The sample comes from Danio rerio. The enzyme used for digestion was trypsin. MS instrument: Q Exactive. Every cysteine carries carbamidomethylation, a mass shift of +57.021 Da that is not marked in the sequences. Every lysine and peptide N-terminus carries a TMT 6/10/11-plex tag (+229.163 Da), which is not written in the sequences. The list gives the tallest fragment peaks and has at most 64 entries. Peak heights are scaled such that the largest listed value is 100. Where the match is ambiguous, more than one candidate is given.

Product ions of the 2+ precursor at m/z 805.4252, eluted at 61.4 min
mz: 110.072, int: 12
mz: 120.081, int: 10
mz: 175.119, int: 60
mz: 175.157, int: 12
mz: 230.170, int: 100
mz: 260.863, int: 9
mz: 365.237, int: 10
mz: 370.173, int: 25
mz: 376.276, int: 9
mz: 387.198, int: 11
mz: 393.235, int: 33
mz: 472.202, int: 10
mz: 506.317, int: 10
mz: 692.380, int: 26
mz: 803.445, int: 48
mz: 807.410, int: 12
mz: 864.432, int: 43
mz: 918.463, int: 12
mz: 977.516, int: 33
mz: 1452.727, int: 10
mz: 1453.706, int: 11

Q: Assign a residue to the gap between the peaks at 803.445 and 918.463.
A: Gap 115.018: aspartate (D), residue mass 115.027.

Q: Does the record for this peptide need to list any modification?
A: No modifications to list.

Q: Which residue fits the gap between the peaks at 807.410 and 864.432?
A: Spacing 57.022 -> glycine (G), residue mass 57.021.

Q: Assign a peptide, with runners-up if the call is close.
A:
- YLADDGLVFPDR | good, 90%

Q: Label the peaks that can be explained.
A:
| m/z | ion |
|---|---|
| 120.081 | immonium F |
| 175.119 | y1 |
| 230.170 | cleaved tag |
| 365.237 | a1 |
| 370.173 | y3-17 |
| 387.198 | y3 |
| 393.235 | b1 |
| 506.317 | b2 |
| 692.380 | b4 |
| 803.445 | y7 |
| 807.410 | b5 |
| 864.432 | b6 |
| 918.463 | y8 |
| 977.516 | b7 |

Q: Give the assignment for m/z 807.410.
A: m/z 807.410 is b5: the first 5 residues (YLADD), charge 1+.